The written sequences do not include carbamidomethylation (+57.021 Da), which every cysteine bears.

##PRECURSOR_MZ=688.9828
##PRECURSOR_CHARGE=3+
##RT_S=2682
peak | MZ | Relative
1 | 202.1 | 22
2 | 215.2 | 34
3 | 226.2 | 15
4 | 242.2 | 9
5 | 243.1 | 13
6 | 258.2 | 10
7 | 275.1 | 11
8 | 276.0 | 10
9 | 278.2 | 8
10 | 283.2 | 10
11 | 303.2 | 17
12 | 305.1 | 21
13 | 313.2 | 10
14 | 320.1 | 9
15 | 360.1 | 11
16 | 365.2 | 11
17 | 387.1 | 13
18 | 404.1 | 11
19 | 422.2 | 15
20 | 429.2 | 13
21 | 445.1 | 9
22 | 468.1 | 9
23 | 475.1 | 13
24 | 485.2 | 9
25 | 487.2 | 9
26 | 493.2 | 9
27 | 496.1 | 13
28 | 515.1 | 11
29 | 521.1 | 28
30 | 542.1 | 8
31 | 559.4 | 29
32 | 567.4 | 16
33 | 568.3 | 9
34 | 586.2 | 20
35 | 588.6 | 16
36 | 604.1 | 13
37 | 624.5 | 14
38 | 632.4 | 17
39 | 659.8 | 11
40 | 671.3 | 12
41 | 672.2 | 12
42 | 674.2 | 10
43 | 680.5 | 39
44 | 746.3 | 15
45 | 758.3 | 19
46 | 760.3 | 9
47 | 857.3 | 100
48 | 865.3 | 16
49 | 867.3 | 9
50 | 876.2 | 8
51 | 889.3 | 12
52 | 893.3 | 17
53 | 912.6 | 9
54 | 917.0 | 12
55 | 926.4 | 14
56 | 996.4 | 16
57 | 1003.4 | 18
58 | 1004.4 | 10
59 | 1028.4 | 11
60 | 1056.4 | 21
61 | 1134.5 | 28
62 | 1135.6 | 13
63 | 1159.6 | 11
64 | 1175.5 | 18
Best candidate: TIEDCQALMNMAQHFQK [99%]
Modified residues: only the fixed ones; Calculated mass: 2063.9227 Da; Precursor error: +1.9 ppm; Bond coverage: 9 of 16; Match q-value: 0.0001; Source protein: Assimilatory nitrate reductase electron transfer subunit (nasB, P42433); Residues: 131-147; Observed mass: 2063.927 Da
Peak annotations: b2 (215.2) | y2 (275.1) | y3-H2O (404.1) | y3 (422.2) | y7++ (445.1) | y10++ (624.5) | y11++ (659.8) | b12-H2O++ (680.5) | y6 (758.3) | y7 (889.3) | y15++ (926.4) | y8 (1003.4) | y8 isotope (1004.4) | y9 (1134.5) | y9 isotope (1135.6)

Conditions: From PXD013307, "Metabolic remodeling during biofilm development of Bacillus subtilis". The sample was sourced from Bacillus subtilis subsp. subtilis NCIB 3610 = ATCC 6051 = DSM 10. Time-resolved study of metabolic remodeling during pellicle biofilm development in Bacillus subtilis, combining metabolomics, transcriptomics and proteomics. Biofilm cells were sampled at time points from 8 to 32 hours of growth; these runs are proteomic analyses of late biofilm time points. Conditions of this sample: strain: NCIB 3610; material: pellicle biofilm cells; time: 32 h. Proteolysis: trypsin. Fragmentation method: HCD. Fragment tolerance: 0.5 m/z.